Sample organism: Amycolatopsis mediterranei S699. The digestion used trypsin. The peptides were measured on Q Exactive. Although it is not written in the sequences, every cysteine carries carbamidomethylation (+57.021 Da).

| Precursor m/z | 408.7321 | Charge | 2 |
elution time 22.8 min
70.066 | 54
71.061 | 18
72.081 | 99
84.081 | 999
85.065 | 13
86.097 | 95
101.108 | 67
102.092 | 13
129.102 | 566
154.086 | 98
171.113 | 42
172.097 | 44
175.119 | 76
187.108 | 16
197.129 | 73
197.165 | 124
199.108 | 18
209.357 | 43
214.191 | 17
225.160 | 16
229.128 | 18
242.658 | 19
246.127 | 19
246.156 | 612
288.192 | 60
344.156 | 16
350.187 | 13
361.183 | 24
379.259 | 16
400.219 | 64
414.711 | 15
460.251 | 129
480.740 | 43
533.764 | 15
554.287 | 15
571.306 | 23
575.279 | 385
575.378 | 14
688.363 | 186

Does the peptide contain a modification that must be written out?
None to report.

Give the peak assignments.
175.119 y1 | 246.156 y2 | 361.183 y3 | 460.251 y4 | 575.279 y5 | 688.363 y6 | 571.306 b5 | 229.128 y2-NH3 | 344.156 y3-NH3 | 225.160 b2-NH3 | 554.287 b5-NH3 | 101.108 a1 | 214.191 a2 | 400.219 precursor-NH3^2+ | 72.081 immonium V | 84.081 immonium K-NH3 | 86.097 immonium L/I

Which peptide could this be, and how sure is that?
KIDVDAR
ID confidence: 99%
Competing matches: n/a

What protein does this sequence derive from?
Circadian input-output histidine kinase CikA (RAM_34820, A0A9R0P368), residues 311 to 317 (other genes whose proteins hold it: 1).

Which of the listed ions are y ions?
y1, y2, y3, y4, y5 and y6.